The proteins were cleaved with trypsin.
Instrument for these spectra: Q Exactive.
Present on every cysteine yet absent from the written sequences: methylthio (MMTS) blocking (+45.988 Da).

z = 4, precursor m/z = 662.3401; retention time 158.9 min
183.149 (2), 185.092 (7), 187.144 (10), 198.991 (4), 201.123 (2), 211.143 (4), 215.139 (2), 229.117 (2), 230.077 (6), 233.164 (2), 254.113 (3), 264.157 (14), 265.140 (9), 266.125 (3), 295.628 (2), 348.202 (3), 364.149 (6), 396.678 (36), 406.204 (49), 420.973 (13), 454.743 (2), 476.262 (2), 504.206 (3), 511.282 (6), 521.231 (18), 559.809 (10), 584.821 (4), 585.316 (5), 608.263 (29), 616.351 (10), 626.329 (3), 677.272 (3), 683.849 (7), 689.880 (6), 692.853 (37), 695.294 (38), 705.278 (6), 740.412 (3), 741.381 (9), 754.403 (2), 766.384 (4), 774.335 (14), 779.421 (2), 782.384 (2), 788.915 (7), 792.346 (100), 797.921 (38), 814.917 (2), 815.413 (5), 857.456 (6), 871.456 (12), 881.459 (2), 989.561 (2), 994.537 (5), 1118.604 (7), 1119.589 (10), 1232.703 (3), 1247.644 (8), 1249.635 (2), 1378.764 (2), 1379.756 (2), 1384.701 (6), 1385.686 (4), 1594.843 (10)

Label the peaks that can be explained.
y4 at 406.204, y5 +N(deam) at 521.231, y6 +S at 608.263, y7 +S at 695.294, y8 +P at 792.346, y8^2 at 396.678, b2 +LP at 211.143, b3 +H at 348.202, b4 +Q at 476.262, b6 +FR at 779.421, b8 +PI at 989.561, b9 +E at 1118.604, b9^2 at 559.809, b10^2 +I at 616.351, b11 +F at 1378.764, b11^2 at 689.880, b12^2 +T at 740.412, b13 +D at 1594.843, b13^2 at 797.921, b14^2 +F at 871.456, y5-NH3 at 504.206, y6-H2O^2 at 295.628, y8-H2O at 774.335, b13-H2O^2 at 788.915, a2 at 183.149, int PS at 185.092, int HQ at 266.125, int FTD at 364.149, b11 isotope at 1379.756

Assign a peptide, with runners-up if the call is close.
LPHQFRPIEIFTDFLPSSN(deam)GSSR
Probability: 99%

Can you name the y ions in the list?
y4, y5, y6, y7 and y8.